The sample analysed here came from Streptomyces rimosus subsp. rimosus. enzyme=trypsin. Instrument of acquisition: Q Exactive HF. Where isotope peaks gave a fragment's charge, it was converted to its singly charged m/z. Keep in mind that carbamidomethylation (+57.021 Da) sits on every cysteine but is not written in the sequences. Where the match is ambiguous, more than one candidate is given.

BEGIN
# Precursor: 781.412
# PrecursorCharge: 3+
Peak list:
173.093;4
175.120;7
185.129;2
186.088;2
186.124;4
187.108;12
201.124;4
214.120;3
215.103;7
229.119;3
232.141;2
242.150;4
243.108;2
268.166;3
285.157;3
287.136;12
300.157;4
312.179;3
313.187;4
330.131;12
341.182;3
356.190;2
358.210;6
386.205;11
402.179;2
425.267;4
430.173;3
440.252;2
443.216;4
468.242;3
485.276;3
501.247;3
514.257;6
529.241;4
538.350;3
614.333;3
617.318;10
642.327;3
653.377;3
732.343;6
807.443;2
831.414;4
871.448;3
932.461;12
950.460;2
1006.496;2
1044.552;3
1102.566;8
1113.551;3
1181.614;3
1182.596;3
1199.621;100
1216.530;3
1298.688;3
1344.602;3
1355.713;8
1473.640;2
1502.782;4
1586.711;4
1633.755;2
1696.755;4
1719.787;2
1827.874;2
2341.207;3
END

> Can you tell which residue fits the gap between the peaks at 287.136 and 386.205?
The spacing of 99.069 matches valine (V), whose residue mass is 99.068.

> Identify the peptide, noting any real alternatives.
TANVVLGNAFGVPGITVDTHFGR
P(correct): 0.99

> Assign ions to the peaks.
173.093 b2; 175.120 y1; 186.088 int. AN; 186.124 int. NV-CO; 187.108 int. VD-CO; 201.124 int. TV; 214.120 int. NV; 215.103 int. VD; 232.141 y2; 243.108 int. GNA; 268.166 int. PGI; 285.157 int. ANV; 287.136 b3; 300.157 y5-H2O++; 313.187 int. NVV; 358.210 a4; 386.205 b4; 485.276 b5; 617.318 y5; 732.343 y6; 831.414 y7; 932.461 y8; 1044.552 b11; 1102.566 y10; 1181.614 y11-H2O; 1182.596 y11-NH3; 1199.621 y11; 1298.688 y12; 1355.713 y13; 1502.782 y14

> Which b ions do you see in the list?
b2, b3, b4, b5 and b11.